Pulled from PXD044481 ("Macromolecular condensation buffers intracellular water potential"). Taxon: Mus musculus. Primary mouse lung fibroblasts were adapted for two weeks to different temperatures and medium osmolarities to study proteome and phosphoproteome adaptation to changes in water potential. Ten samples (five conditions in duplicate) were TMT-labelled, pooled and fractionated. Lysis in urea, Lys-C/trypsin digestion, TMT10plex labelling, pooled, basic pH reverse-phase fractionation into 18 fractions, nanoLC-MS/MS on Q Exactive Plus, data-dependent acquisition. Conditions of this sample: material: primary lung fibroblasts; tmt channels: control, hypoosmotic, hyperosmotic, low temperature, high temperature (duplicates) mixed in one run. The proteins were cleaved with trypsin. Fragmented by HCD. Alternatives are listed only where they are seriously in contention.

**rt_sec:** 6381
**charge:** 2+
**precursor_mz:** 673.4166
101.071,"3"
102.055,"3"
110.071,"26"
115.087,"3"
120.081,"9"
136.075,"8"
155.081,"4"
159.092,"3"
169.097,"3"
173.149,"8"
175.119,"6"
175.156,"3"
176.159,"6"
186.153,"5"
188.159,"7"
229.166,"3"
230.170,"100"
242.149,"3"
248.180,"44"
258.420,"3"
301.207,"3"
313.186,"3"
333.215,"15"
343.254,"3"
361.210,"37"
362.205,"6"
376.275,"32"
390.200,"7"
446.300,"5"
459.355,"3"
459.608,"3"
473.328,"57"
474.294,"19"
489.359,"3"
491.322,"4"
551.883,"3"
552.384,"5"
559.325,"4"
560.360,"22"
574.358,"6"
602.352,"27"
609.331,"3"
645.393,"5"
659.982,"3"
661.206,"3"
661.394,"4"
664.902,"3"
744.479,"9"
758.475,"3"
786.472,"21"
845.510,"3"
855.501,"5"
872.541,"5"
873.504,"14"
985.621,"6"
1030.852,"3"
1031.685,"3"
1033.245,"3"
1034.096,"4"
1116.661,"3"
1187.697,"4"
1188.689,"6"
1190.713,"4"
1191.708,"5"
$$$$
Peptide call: (tmt)-MLQAISPK(tmt) - 0.80; alternatively (tmt)-MLQALSPK(tmt) - 0.20
I/L variants: identical fragment masses.
Fragment ions for the first candidate: immonium Q 101.071; tag ion 230.170; int. LQ 242.149; int. LQA 313.186; a1 333.215; b1 361.210; y1 376.275; a2 446.300; y2 473.328; b2 474.294; y3 560.360; a3 574.358; b3 602.352; p-NH3^2 664.902; y5 744.479; a5 758.475; b5 786.472; a6 845.510; b6-H2O 855.501; y6 872.541; b6 873.504; y7 985.621